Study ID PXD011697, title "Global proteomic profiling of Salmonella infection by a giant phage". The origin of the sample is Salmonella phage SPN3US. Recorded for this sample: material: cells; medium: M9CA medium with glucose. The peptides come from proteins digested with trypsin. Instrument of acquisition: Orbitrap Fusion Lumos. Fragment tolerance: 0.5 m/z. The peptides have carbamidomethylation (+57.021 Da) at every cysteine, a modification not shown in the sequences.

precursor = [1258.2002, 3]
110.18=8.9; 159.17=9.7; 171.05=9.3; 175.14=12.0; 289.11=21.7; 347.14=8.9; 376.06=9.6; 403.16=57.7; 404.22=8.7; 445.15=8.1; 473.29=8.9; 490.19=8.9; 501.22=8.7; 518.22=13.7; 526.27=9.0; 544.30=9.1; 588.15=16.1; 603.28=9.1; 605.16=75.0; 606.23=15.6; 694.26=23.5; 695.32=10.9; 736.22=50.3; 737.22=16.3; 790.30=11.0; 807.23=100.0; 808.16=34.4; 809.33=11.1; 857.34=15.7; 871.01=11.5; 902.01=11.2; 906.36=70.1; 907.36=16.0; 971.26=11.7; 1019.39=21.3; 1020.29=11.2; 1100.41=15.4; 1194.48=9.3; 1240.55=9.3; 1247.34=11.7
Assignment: VVNDHEYGGEFWCQNSDVQGGSCQIVAMSDNNR [probable, 90%]
Molecular formula: C155H230N48O57S3
Share of listed intensity explained: 82%
Backbone bonds with an ion: 13 of 32
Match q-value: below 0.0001
Protein: Uncharacterized protein (SPN3US_0182, G5DES5)
Species: Salmonella phage
Neutral mass: 3771.579 Da
Residues whose order the peaks leave open: V1-E6, W12-I25
Fragment matches:
159.17	imm. W
171.05	a2
175.14	y1
289.11	y2
403.16	y3
404.22	y3 iso1
501.22	y4-NH3 or y9-H2O 2+
518.22	y4
588.15	y5-NH3
605.16	y5
606.23	y5 iso1
694.26	b6
695.32	b6 iso1
736.22	y6
737.22	y6 iso1
790.30	y7-NH3
807.23	y7
808.16	y7 iso1
857.34	b7
906.36	y8
907.36	y8 iso1
971.26	b9
1019.39	y9 or b17 2+
1100.41	b10
1247.34	b11